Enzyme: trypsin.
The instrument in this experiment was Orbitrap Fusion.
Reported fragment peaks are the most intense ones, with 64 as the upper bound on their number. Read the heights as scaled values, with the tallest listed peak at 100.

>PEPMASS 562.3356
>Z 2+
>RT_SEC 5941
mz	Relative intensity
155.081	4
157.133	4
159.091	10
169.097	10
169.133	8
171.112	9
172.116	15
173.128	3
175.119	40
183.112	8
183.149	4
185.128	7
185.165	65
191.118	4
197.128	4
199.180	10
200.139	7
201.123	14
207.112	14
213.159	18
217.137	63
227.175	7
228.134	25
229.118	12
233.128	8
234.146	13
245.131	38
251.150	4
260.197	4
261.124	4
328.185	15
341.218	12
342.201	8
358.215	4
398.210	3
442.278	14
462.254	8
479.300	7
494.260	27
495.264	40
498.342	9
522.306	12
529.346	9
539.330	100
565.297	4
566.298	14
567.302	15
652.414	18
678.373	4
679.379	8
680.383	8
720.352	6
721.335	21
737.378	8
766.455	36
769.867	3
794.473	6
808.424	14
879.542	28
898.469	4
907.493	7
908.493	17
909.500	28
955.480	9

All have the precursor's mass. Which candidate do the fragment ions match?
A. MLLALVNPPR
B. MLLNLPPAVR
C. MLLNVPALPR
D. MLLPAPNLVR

The peptide is MLLNLPPAVR (B).

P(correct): 99%
What each peak is:
y(1): 175.119
y(4): 442.278
y(5): 539.330
y(6): 652.414
y(7): 766.455
y(8): 879.542
b(2): 245.131
b(3): 358.215
y(5)-NH3: 522.306
a(2): 217.137
int(LLN): 341.218